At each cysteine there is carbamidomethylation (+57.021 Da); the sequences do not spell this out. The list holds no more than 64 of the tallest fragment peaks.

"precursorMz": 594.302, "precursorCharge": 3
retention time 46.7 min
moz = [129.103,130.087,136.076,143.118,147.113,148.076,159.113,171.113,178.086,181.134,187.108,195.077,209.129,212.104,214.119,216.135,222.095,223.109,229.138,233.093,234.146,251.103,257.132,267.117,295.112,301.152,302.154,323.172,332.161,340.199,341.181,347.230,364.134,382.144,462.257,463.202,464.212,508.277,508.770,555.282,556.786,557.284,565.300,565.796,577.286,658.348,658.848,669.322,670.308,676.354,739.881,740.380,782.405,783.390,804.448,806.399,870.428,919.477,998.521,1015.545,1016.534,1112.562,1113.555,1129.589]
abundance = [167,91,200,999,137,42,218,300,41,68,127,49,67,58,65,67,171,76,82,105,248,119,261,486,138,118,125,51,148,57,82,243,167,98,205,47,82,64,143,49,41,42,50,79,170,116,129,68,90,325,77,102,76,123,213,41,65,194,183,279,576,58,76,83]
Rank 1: GLMYSVNPNKVDDLSK selected as M+1 - 0.80; or GLMYSVNPN(deam)KVDDLSK - 0.05
Source protein: Gastrokine-1 (GKN1, Q9NS71) | Position in protein: 118-133 | Organism: Homo sapiens
Identified fragments (top candidate): 129.10 y1-H2O | 130.09 y1-NH3 | 136.08 Imm-Y | 143.12 a2 | 147.11 y1 | 159.11 int. SV-CO | 171.11 b2 | 187.11 int. SV | 212.10 int. NP | 214.12 int. VN | 216.14 y2-H2O | 223.11 int. YS-CO | 233.09 int. YS-H2O | 234.15 y2 | 251.10 int. YS | 267.12 int. MY-CO | 295.11 int. MY | 301.15 int. SVN | 302.15 b3 | 340.20 int. PNK | 347.23 y3 | 364.13 int. MYS-H2O | 382.14 int. MYS | 462.26 y4 | 464.21 int. YSVN | 508.28 y9(2+) | 556.79 y10-NH3(2+) | 557.28 y10-NH3(2+)+i | 565.30 y10(2+) | 565.80 y10(2+)+i | 577.29 y5 | 658.35 y12(2+) | 658.85 y12(2+)+i | 669.32 int. PNKVDD | 676.35 y6 | 739.88 y13(2+) | 740.38 y13(2+)+i | 804.45 y7 | 998.52 y9-NH3 | 1015.55 y9 | 1112.56 y10-NH3 | 1129.59 y10

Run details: Sampled organism(s): Homo sapiens. Proteins were digested with trypsin. Ions fragmented via HCD.